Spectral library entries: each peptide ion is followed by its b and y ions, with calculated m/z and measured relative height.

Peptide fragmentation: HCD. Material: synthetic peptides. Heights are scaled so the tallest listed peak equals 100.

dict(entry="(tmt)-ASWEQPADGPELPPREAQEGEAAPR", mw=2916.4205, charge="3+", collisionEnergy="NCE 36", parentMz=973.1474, msms={902.453: (100, "y17++"), 1114.537: (30, "b8"), 831.420: (28, "b5"), 703.361: (17, "b4"), 760.894: (17, "y14++"), 704.352: (16, "y13++"), 414.246: (12, "y4"), 1044.011: (11, "y20++"), 301.207: (9, "b1"), 388.239: (8, "b2"), 600.310: (8, "y6"), 574.319: (7, "b3"), 175.119: (5, "y1"), 928.448: (5, "y9"), 1172.562: (5, "y22++"), 1309.118: (5, "y24++"), 272.172: (4, "y2"), 999.510: (4, "b7"), 1108.041: (4, "y21++"), 1171.558: (4, "b9"), 1397.653: (4, "b11"), 873.942: (3, "y16++"), 995.497: (3, "b16++"), 1057.491: (3, "y10"), 1159.566: (3, "b19++"), 1252.598: (3, "b21++"), 1288.117: (3, "b22++"), 1372.162: (3, "b24++"), 343.209: (1, "y3"), 655.826: (1, "y12++"), 729.353: (1, "y7"), 857.411: (1, "y8"), 959.966: (1, "y18++"), 1265.601: (1, "y23++"), 1323.635: (1, "b23++"), 1510.738: (1, "b12")})

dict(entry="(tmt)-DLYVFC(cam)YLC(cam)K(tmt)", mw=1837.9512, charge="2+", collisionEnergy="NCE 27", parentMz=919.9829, msms={720.413: (100, "b4"), 1119.553: (85, "y6"), 621.345: (83, "b3"), 345.197: (63, "b1"), 458.281: (61, "b2"), 536.306: (54, "y2"), 972.484: (47, "y5"), 867.481: (46, "b5"), 1218.621: (44, "y7"), 376.276: (38, "y1"), 649.390: (33, "y3"), 812.454: (30, "y4"), 1381.685: (26, "y8"), 1027.512: (22, "b6"), 1303.659: (19, "b8"), 1494.769: (15, "y9"), 1190.575: (14, "b7"), 1463.690: (4, "b9")})

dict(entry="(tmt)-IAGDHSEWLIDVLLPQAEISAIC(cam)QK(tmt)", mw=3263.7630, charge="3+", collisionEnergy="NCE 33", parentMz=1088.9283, msms={733.878: (100, "b11++"), 783.412: (45, "b12++"), 619.822: (37, "b9++"), 563.280: (29, "b8++"), 1473.793: (26, "y11"), 935.518: (18, "y6"), 664.365: (15, "y3"), 676.364: (15, "b10++"), 737.400: (11, "y11++"), 839.954: (11, "b13++"), 470.240: (10, "b7++"), 376.276: (8, "y1"), 777.449: (8, "y4"), 1048.602: (8, "y7"), 848.486: (6, "y5"), 939.473: (6, "b7"), 504.334: (5, "y2"), 1177.645: (5, "y8"), 1248.682: (5, "y9"), 586.340: (3, "b4"), 896.496: (3, "b14++"), 1678.900: (3, "b13"), 1466.748: (2, "b11")})

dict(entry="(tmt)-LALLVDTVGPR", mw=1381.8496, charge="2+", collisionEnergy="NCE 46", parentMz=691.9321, msms={529.309: (100, "y5"), 414.291: (82, "b2"), 527.375: (82, "b3"), 343.254: (64, "b1"), 640.460: (57, "b4"), 854.555: (36, "b6"), 485.290: (21, "y9++"), 175.119: (19, "y1"), 329.193: (18, "y3"), 272.172: (14, "y2"), 428.262: (13, "y4"), 739.528: (13, "b5"), 1040.610: (12, "y10"), 644.336: (7, "y6"), 856.489: (7, "y8"), 969.573: (7, "y9"), 743.405: (6, "y7"), 955.603: (4, "b7")})

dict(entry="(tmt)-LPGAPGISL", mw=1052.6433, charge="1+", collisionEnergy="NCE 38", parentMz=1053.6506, msms={343.254: (100, "b1"), 497.328: (36, "b3"), 486.292: (35, "y5"), 568.366: (28, "b4"), 219.134: (8, "y2"), 711.404: (7, "y8"), 440.307: (6, "b2"), 722.440: (5, "b6"), 557.329: (3, "y6"), 332.218: (2, "y3"), 835.524: (2, "b7"), 389.239: (1, "y4"), 665.418: (1, "b5")})

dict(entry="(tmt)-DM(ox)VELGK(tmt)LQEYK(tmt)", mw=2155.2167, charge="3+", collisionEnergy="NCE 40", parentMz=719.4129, msms={345.197: (100, "b1"), 539.339: (71, "y2"), 376.276: (64, "y1"), 796.440: (54, "y4"), 909.524: (47, "y5"), 668.382: (45, "y3"), 718.948: (31, "y8++"), 662.405: (30, "y7++"), 783.469: (20, "y9++"), 833.003: (19, "y10++"), 1780.956: (14, "b11"), 492.233: (11, "b2"), 720.344: (10, "b4"), 633.895: (9, "y6++"), 1323.804: (9, "y7"), 624.357: (5, "b7++"), 1266.782: (5, "y6"), 591.301: (4, "b3"), 744.928: (4, "b9++"), 809.450: (4, "b10++"), 890.981: (4, "b11++"), 1436.888: (4, "y8"), 680.899: (2, "b8++"), 1565.930: (2, "y9")})

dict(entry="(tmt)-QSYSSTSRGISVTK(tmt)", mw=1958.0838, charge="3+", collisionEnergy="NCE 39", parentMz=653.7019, msms={477.323: (100, "y2"), 663.424: (95, "y4"), 358.229: (81, "b1"), 801.438: (81, "y13++"), 376.276: (71, "y1"), 833.529: (43, "y6"), 445.261: (38, "b2"), 576.392: (38, "y3"), 563.788: (33, "b8++"), 608.324: (29, "b3"), 695.356: (29, "b4"), 676.391: (19, "y11++"), 883.436: (19, "b6"), 757.922: (14, "y12++"), 782.388: (14, "b5"), 417.268: (10, "y6++"), 495.319: (10, "y7++"), 538.835: (10, "y8++"), 589.359: (10, "y9++"), 592.299: (10, "b9++"), 692.357: (10, "b11++"), 776.508: (10, "y5"), 970.468: (10, "b7"), 648.841: (5, "b10++"), 741.891: (5, "b12++")})

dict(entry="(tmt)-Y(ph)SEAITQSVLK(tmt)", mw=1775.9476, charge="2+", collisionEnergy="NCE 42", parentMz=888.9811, msms={376.276: (100, "y1"), 760.312: (89, "b4"), 689.274: (76, "b3"), 489.360: (61, "y2"), 473.200: (51, "b1"), 873.396: (39, "b5"), 675.460: (23, "y4"), 560.232: (21, "b2"), 588.428: (18, "y3"), 904.567: (18, "y6"), 803.519: (11, "y5"), 1102.502: (6, "b7"), 974.443: (5, "b6"), 1017.651: (5, "y7"), 1088.688: (4, "y8"), 1189.534: (3, "b8")})

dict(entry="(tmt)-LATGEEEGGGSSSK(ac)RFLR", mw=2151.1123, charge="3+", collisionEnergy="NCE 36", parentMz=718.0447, msms={597.323: (100, "y11++"), 175.119: (87, "y1"), 701.403: (86, "b5"), 905.440: (64, "y17++"), 830.446: (63, "b6"), 661.844: (58, "y12++"), 343.254: (44, "b1"), 726.365: (39, "y13++"), 989.508: (38, "b17++"), 515.339: (36, "b3"), 414.291: (34, "b2"), 869.921: (34, "y16++"), 959.488: (31, "b7"), 572.361: (30, "b4"), 932.966: (19, "b16++"), 435.271: (17, "y3"), 859.431: (17, "b15++"), 819.398: (16, "y15++"), 288.203: (12, "y2"), 568.812: (10, "y10++"), 1016.510: (10, "b8"), 1073.531: (10, "b9")})

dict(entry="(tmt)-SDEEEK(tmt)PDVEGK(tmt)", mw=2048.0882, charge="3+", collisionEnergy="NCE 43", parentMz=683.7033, msms={433.297: (100, "y2"), 432.229: (97, "b2"), 661.408: (85, "y4"), 694.851: (80, "b8++"), 873.488: (76, "y6"), 819.357: (45, "b5"), 562.340: (40, "y3"), 690.314: (35, "b4"), 376.276: (32, "y1"), 561.272: (32, "b3"), 317.202: (27, "b1"), 588.811: (27, "b6++"), 615.877: (15, "y7++"), 776.435: (12, "y5"), 809.440: (10, "y10++"), 808.906: (6, "b10++"), 744.919: (5, "y9++"), 680.398: (4, "y8++"), 744.385: (4, "b9++"), 637.337: (3, "b7++"), 866.954: (3, "y11++"), 1176.615: (3, "b6"), 1388.695: (3, "b8"), 437.248: (1, "y6++")})

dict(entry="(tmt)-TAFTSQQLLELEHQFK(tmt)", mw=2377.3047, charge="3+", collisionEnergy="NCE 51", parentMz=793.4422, msms={402.255: (100, "b2"), 549.323: (97, "b3"), 650.371: (62, "b4"), 331.218: (47, "b1"), 376.276: (39, "y1"), 523.344: (39, "y2"), 737.403: (33, "b5"), 865.462: (25, "b6"), 993.520: (17, "b7"), 788.462: (4, "y4"), 864.462: (3, "b13++"), 1106.604: (2, "b8")})